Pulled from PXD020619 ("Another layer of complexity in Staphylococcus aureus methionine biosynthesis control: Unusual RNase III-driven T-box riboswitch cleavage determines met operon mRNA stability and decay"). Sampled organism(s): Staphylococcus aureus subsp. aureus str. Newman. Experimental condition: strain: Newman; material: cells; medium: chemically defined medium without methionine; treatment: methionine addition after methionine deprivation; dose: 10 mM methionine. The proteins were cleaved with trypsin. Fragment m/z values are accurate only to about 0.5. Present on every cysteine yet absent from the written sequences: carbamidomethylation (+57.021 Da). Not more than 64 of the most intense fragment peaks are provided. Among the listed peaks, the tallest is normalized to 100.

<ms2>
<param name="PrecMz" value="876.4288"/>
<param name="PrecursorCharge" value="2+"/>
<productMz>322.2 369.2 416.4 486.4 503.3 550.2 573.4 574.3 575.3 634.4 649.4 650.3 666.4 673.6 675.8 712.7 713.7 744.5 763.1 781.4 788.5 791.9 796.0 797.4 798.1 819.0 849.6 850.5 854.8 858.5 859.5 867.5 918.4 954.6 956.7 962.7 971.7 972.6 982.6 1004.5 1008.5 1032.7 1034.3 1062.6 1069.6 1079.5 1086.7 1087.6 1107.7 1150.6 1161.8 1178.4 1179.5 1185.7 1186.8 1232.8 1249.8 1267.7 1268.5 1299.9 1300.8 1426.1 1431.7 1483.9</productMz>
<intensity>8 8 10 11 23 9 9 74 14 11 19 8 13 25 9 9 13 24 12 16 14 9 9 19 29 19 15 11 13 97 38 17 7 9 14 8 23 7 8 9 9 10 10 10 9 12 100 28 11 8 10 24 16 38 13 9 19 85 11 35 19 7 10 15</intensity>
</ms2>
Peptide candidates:
#1 SAYMNVDLNAVASNFK[Label:13C(6)15N(2)] | near certain, 99%
Mods: a heavy SILAC label on K16
Theoretical neutral mass: 1750.8440 Da
Cleavages seen: 12 of 15
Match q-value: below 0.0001
Taxon: Staphylococcus aureus
Precursor neutral mass: 1750.843 Da
Residues the ladder does not order: S1-A2, N14-K16
Matched peaks:
416.4,y3
503.3,y4
574.3,y5
673.6,y6
744.5,y7
858.5,y8
971.7,y9
1086.7,y10
1185.7,y11
1299.9,y12
797.4,y14^2
322.2,b3
666.4,b6
781.4,b7
1008.5,b9
1079.5,b10
1249.8,b12
1069.6,y10-NH3
649.4,b6-NH3
1062.6,b10-NH3
486.4,y9^2 or y4-NH3
867.5,parent-H2O^2
575.3,y5 iso1
650.3,b6-NH3 iso1
859.5,y8 iso1
972.6,y9 iso1
1087.6,y10 iso1
1186.8,y11 iso1
1300.8,y12 iso1